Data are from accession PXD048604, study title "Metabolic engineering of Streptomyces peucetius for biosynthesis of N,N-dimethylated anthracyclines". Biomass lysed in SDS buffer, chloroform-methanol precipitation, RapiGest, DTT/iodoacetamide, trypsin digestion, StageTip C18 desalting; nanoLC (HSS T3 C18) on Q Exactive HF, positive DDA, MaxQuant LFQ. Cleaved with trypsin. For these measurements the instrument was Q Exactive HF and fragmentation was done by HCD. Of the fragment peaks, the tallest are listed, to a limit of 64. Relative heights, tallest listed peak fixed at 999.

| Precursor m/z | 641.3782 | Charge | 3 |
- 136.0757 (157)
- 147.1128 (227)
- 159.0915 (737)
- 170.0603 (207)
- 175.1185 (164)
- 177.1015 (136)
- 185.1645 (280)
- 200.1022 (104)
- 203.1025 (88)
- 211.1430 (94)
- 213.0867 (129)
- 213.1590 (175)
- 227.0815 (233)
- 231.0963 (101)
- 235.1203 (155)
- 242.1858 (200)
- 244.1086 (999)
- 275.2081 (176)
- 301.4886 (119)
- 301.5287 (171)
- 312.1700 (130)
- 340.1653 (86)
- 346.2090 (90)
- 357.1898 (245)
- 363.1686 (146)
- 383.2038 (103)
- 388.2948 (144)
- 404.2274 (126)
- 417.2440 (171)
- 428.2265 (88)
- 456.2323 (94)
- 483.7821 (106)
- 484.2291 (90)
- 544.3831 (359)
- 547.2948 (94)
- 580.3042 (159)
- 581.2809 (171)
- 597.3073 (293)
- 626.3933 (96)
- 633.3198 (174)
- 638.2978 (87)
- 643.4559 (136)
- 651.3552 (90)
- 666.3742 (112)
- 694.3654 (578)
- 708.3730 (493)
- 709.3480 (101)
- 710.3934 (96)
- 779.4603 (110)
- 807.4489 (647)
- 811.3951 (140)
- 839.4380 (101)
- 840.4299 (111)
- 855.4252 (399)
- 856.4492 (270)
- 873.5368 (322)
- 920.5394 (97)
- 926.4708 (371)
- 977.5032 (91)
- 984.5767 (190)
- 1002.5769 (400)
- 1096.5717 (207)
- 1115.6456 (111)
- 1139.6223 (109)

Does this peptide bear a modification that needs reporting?
No, nothing to report.

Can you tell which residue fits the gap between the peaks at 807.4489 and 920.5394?
The spacing of 113.0905 matches leucine or isoleucine (L/I), whose residue mass is 113.0841.

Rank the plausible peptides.
LPHAAGFLIETEVGVLKK
ID confidence: very high, 99%

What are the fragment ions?
- 147.1128: y1
- 200.1022: int(AAG)
- 211.1430: b2
- 275.2081: y2
- 388.2948: y3
- 404.2274: b8++
- 544.3831: y5
- 547.2948: b6
- 581.2809: int(PHAAGF)
- 643.4559: y6
- 666.3742: a7
- 694.3654: b7
- 779.4603: y15-NH3++
- 807.4489: b8
- 873.5368: y8
- 920.5394: b9
- 984.5767: y9-H2O
- 1002.5769: y9
- 1115.6456: y10
Probably co-isolated: WGIAFGAYAQAK (2+, m/z 641.83): b2 244.1086, y3 346.2090, b3 357.1898, y4 417.2440, b4 428.2265, y5 580.3042, y9 926.4708, y11 1096.5717